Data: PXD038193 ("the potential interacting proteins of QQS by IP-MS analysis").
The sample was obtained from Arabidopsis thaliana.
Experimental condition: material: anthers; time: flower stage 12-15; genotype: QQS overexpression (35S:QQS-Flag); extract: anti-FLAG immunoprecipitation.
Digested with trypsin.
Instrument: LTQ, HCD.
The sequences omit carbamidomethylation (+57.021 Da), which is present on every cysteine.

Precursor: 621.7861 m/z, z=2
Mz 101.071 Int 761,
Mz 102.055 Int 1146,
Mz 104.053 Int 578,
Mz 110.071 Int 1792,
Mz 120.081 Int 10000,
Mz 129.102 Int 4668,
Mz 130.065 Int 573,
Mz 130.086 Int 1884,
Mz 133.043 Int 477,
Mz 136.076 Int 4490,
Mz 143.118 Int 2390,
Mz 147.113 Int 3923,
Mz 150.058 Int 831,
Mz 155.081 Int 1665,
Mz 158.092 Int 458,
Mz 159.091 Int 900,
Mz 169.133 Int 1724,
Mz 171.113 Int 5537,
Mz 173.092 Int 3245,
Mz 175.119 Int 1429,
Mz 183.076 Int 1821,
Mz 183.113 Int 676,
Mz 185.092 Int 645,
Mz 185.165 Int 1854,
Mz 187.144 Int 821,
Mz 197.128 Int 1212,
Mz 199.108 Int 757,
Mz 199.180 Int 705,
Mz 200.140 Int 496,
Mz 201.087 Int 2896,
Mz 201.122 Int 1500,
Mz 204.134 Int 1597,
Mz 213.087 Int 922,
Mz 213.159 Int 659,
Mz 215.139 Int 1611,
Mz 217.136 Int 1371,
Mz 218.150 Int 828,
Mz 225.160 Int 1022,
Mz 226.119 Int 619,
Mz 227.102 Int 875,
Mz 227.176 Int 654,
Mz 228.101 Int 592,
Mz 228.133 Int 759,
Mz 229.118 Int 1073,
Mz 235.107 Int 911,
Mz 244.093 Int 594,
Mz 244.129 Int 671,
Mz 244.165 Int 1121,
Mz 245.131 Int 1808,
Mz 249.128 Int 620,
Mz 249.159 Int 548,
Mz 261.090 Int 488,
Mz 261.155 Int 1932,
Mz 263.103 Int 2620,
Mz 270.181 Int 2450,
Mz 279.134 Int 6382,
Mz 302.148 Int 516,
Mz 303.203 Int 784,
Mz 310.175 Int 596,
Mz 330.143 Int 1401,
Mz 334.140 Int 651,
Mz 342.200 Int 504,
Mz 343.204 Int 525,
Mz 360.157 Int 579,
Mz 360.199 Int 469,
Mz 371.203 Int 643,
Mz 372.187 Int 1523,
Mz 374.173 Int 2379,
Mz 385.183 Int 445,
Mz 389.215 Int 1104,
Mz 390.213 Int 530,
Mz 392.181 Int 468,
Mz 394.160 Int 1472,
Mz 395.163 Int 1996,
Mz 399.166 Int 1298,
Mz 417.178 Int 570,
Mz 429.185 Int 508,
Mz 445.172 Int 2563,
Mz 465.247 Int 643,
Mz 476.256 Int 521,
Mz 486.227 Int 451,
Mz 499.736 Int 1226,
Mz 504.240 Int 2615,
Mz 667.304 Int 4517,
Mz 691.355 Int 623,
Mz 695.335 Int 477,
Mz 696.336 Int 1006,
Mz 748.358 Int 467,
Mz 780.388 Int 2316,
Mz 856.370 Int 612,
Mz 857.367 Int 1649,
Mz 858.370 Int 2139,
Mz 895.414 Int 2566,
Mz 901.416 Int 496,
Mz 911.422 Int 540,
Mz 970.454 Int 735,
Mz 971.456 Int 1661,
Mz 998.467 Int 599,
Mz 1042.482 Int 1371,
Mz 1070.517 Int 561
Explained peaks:
ion	m/z
y1	147.113
y2	261.155
y3	389.215
y4	504.240
y5	667.304
y6	780.388
y7	895.414
y8	1042.482
b2	201.087
y1-H2O	129.102
y1-NH3	130.086
y2-NH3	244.129
y3-H2O	371.203
y3-NH3	372.187
y4-H2O	486.227
b2-H2O	183.076
b3-H2O	330.143
b4-H2O	445.172
a1	102.055
a2	173.092
internal AFD	334.140
internal DLY	392.181
immonium Q	101.071
immonium F	120.081
immonium Y	136.076
Assignment: EAFDLYDQNK
Estimated confidence: 99%
Next best: none
Mods: none; Molecular formula: C55H79N13O20; Precursor error: +1.0 ppm; Backbone bonds with an ion: 8 of 9; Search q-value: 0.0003; Residues the ladder does not order: E1-A2